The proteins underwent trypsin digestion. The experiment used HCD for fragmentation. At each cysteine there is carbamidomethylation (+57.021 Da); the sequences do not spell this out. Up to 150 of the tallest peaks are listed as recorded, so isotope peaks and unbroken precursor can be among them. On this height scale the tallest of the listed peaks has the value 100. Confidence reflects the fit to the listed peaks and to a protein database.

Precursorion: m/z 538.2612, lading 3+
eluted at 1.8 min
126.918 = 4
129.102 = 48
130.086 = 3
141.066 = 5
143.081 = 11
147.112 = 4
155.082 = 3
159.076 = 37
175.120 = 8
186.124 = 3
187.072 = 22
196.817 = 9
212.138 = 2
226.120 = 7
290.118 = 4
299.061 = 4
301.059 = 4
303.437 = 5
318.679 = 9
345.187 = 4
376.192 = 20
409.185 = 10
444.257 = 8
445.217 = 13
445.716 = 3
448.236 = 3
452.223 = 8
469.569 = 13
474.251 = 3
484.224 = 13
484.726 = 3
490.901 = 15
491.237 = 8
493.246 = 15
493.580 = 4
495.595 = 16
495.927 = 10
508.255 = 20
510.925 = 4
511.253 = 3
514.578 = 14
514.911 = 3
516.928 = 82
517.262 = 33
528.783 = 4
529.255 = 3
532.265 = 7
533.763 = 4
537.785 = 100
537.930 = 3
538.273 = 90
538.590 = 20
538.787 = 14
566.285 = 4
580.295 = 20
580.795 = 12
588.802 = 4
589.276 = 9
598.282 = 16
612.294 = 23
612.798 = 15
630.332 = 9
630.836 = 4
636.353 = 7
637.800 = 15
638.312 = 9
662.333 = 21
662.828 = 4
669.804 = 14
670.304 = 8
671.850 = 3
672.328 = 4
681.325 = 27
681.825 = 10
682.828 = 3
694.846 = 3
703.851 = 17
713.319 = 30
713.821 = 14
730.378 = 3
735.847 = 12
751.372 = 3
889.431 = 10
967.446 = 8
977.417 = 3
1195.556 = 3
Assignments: 143.08 b2 | 175.12 y1 | 226.12 b3-64 | 290.12 b3 | 318.68 y5^2+ | 345.19 y3-64 | 376.19 y6^2+ | 409.19 y3 | 444.26 y4-64 | 484.22 y8^2+ | 484.73 y8^2+ iso1 | 490.90 y12^3+ | 491.24 y12^3+ iso1 | 508.26 y4 | 514.58 y13^3+ | 514.91 y13^3+ iso1 | 516.93 precursor-64^3+ | 517.26 precursor-64^3+ iso1 | 532.27 precursor-18^3+ | 533.76 y9^2+ | 566.29 y10-64^2+ | 589.28 y10-18^2+ | 598.28 y10^2+ | 630.33 y11-64^2+ | 630.84 y11-64^2+ iso1 | 636.35 y5 | 662.33 y11^2+ | 703.85 y12-64^2+ | 735.85 y12^2+ | 751.37 y6 | 967.45 y8 | 977.42 b9 | 1195.56 y10
Top hit: AAM(ox)KEVSEDKVM(ox)SR
Assignment confidence: very high
Modifications: oxidation on M3 and oxidation on M12
Theoretical neutral mass: 1611.7596 Da
Precursor mass error: +1.3 ppm
Explained intensity: 36%
Backbone bonds with an ion: 11 of 13
Precursor neutral mass: 1611.762 Da
Order not fixed by the main ion series: S7-E8, M12-S13